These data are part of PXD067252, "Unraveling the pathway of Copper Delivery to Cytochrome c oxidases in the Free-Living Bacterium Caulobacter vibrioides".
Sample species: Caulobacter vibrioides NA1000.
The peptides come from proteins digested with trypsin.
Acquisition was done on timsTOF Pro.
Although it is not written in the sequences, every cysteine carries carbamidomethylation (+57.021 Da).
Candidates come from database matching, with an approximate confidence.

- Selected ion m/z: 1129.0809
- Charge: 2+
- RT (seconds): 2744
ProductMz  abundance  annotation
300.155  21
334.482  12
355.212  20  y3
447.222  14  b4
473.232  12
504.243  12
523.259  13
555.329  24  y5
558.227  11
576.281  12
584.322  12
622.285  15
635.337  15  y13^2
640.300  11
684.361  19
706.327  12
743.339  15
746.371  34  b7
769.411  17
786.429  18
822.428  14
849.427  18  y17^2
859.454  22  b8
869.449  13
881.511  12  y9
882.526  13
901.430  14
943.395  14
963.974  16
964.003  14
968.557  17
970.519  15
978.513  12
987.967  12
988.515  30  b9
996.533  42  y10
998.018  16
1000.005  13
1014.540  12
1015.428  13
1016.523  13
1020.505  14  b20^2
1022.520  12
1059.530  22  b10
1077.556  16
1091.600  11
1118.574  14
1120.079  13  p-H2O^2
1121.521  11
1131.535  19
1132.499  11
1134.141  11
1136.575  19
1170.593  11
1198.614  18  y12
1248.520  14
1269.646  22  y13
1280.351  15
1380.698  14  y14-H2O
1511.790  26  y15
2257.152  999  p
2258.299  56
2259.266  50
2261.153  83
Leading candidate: IFADLGEIEAAMDAGVVSLHAK
ID confidence: 0.99
Precursor error: +0.5 ppm
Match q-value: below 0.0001
Species: Caulobacter vibrioides
Neutral mass: 2256.147 Da